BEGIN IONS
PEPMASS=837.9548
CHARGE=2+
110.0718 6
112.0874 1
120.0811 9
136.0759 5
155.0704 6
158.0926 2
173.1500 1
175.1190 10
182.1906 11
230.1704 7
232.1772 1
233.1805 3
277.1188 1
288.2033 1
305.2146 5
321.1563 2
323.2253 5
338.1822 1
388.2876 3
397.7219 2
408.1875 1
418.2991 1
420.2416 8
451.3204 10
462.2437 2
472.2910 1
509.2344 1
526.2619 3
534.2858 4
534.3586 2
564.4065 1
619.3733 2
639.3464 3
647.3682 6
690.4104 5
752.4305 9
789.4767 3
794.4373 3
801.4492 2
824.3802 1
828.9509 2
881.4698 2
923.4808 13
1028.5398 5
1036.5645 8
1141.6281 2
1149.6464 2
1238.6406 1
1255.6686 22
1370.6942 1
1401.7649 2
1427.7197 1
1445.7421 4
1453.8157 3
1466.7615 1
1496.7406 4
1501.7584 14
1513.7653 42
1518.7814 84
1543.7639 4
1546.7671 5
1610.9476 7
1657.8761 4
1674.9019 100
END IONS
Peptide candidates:
1) (+304.21)-DNLFEIITSYR [99%]
Formula: C70[13C]7H120N16[15N]2O23
Precursor error: +0.1 ppm
Neutral mass: 1673.895 Da
Order not shown by the fragments: T8-S9
Peak assignments: 112.0874 -> immonium R-NH3 | 120.0811 -> immonium F | 136.0759 -> immonium Y | 158.0926 -> y1-NH3 | 175.1190 -> y1 | 305.2146 -> intact tag | 321.1563 -> y2-NH3 | 338.1822 -> y2 | 408.1875 -> y3-NH3 | 420.2416 -> b1 | 509.2344 -> y4-NH3 | 526.2619 -> y4 | 534.2858 -> b2 | 619.3733 -> a3 | 639.3464 -> y5 | 647.3682 -> b3 | 752.4305 -> y6 | 794.4373 -> b4 | 828.9509 -> prec-H2O 2+ | 881.4698 -> y7 | 923.4808 -> b5 | 1028.5398 -> y8 | 1036.5645 -> b6 | 1141.6281 -> y9 | 1149.6464 -> b7 | 1238.6406 -> y10-NH3 | 1255.6686 -> y10 | 1674.9019 -> prec

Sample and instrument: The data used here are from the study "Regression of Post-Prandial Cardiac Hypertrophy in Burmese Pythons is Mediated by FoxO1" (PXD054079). Source organism: Python bivittatus. The study asks how post-prandial cardiac hypertrophy in Burmese pythons regresses during fasting after a meal. Python ventricular tissue from several feeding timepoints (2 pythons per timepoint, 2 preparations per ventricle) was profiled by TMT-based proteomics alongside transcriptomics, and FoxO1 function was tested in cultured cardiomyocytes treated with post-fed python plasma. The sample: material: heart ventricle tissue; mixed: pooled feeding timepoints (TMT multiplex). Protease used: trypsin. These spectra were measured on Q Exactive HF-X. The software merged each recognised isotope cluster into one peak at charge 1.